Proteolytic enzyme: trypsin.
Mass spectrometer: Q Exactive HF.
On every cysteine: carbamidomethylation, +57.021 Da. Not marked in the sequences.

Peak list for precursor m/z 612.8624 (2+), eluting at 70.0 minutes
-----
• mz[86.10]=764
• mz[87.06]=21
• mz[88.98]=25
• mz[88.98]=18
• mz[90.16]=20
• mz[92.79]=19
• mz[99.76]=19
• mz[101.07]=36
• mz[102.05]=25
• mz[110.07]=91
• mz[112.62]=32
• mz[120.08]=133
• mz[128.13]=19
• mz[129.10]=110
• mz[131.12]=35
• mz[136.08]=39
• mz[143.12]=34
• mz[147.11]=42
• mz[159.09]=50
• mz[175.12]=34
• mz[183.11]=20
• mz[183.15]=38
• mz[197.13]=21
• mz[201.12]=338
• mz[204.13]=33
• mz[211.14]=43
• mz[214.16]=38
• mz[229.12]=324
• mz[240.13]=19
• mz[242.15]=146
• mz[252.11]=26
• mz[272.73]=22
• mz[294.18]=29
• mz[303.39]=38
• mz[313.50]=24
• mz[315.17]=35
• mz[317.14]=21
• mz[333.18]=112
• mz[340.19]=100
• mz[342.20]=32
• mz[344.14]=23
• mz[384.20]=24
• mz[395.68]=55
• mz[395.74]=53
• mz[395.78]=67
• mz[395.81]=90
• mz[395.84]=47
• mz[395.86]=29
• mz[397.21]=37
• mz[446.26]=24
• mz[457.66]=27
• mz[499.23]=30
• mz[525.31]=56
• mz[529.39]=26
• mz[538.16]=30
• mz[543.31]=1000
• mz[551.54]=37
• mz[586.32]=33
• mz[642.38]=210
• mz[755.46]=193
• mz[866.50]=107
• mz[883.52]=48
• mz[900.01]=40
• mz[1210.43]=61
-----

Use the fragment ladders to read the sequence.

Precursor (2+) at m/z 612.8624: neutral mass 1223.710 Da.

y series, read from the C-terminus, beginning at water plus a proton (19.018):
y1 147.11: +128.09 = K
y2 204.13: +57.02 = G
y3 333.18: +129.05 = E
y4 446.26: +113.08 = L/I
y5 543.31: +97.05 = P
y6 642.38: +99.07 = V
y7 755.46: +113.08 = L/I
y8 883.52: +128.06 = Q
Going from the last y ion to the whole peptide (MH+): 341.20 = an unread stretch

b ladder, starting at 1.007 for a proton, read from the N-terminus:
b2 229.12: +228.11 = possibly D + L/I, or E + V, or M + P
b3 342.20: +113.08 = L/I

What the steps support is {228.11}LQLVPLEGK; they leave the rest open. I and L are not distinguished.

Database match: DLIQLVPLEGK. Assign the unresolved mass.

- DL: calculated 228.111, observed 228.11
Total: 1223.713 Da calculated, 1223.710 Da from the precursor.

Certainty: 0.99
Fragment assignments: imm L/I at 86.10, imm Q at 101.07, imm E at 102.05, y1-H2O at 129.10, y1 at 147.11, int(PL-CO) at 183.15, int(VP) at 197.13, a2 at 201.12, y2 at 204.13, int(PL) at 211.14, int(IQ-CO) at 214.16, b2 at 229.12, int(IQ) at 242.15, y3-H2O at 315.17, y3 at 333.18, int(PLE) at 340.19, b3 at 342.20, int(PLEG) at 397.21, y4 at 446.26, y5-H2O at 525.31, y5 at 543.31, y6 at 642.38, y7 at 755.46, y8-NH3 at 866.50, y8 at 883.52